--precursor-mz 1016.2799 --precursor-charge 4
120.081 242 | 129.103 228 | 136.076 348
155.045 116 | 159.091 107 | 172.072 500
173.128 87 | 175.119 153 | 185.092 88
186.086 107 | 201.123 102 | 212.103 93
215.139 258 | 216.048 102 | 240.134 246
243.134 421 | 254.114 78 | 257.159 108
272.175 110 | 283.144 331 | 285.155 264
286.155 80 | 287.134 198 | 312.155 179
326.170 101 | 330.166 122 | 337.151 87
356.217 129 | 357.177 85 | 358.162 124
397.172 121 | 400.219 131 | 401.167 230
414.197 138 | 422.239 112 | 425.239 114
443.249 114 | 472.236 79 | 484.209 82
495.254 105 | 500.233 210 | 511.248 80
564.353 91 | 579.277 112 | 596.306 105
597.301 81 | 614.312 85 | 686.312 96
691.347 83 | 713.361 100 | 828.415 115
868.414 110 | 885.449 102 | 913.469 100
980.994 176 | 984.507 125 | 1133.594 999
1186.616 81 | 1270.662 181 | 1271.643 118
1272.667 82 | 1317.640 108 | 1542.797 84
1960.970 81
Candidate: GNIESILELTGQLDEITFKPANHSALHPGQSAEIYLR
Estimated confidence: probable
Modifications: none; Cleavages seen: 9 of 36; Species: Proteus mirabilis; Residues whose order the peaks leave open: G1-N2, S5-I6, L7-K19, P20-L26, P28-E33, I34-L36
Labelled peaks:
ion	m/z
y1	175.119
y4	564.353
y10	1133.594
y11	1270.662
y18	1960.970
y18(2+)	980.994
b2	172.072
b3	285.155
b4	414.197
b6	614.312
b2-NH3	155.045
b4-NH3	397.172
b5-NH3	484.209
b6-H2O	596.306
a3	257.159
int. TGQ	287.134
int. IES-H2O	312.155
int. IES	330.166
int. ILE	356.217
int. NIE	357.177
int. LDE	358.162
int. LTGQ	400.219
int. IESI	443.249
immonium F	120.081
immonium Y	136.076

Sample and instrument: The study's record names Candida albicans and Proteus mirabilis HI4320. The sample: strain: HI4320; medium: KBM cell culture medium; treatment: none (unconditioned medium); time: 5 h. The enzyme used for digestion was trypsin. Note that the instrument was Q Exactive HF.